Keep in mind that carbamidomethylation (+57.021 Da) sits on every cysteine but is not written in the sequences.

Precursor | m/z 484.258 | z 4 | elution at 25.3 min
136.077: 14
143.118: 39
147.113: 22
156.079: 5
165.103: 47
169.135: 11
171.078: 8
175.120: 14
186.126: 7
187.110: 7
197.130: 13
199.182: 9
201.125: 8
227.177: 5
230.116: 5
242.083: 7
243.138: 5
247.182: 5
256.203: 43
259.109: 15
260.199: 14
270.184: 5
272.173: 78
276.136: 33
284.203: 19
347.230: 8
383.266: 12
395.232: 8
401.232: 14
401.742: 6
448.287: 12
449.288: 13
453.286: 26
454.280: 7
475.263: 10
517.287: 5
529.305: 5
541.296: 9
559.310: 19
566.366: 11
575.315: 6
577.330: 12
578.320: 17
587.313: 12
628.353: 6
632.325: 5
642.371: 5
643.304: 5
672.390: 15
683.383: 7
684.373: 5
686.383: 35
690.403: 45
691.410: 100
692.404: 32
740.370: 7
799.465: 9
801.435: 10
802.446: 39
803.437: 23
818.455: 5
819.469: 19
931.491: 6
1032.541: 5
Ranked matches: not identified
Precursor neutral mass: 1933.003 Da

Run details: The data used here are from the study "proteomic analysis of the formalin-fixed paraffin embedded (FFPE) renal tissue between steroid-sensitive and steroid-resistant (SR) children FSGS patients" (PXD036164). Taxon: Homo sapiens. Sample details: material: kidney biopsy, formalin-fixed paraffin-embedded; clinical group: focal segmental glomerulosclerosis (children). The proteins were cleaved with trypsin. Mass spectrometer: Q Exactive HF. Fragmentation method: HCD.